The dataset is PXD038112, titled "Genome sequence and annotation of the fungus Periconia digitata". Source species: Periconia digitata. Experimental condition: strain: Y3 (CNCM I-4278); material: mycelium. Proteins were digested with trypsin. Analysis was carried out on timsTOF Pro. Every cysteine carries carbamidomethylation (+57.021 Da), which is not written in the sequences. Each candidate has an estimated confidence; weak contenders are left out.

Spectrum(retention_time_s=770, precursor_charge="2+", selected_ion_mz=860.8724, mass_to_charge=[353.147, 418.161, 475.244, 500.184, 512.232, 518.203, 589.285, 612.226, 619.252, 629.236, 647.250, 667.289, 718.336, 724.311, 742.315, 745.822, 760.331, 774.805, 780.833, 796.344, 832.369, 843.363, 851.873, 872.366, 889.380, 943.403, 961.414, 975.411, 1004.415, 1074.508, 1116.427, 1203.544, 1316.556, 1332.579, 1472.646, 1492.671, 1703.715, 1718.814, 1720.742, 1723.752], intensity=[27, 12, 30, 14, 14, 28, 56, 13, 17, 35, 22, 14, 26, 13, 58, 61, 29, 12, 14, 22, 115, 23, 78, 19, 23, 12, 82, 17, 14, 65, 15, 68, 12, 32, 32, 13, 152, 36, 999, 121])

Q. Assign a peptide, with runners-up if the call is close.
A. {"ETSAEELENENEAQK": "near certain"}

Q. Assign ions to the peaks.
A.
475.244,y4
518.203,b5
589.285,y5
619.252,a6
629.236,b6-H2O
647.250,b6
718.336,y6
742.315,b7-H2O
745.822,y13^2+
760.331,b7
796.344,y14^2+
832.369,y7
851.873,parent-H2O^2+
889.380,b8
943.403,y8-H2O
961.414,y8
1074.508,y9
1203.544,y10
1332.579,y11
1472.646,y13-H2O
1720.742,parent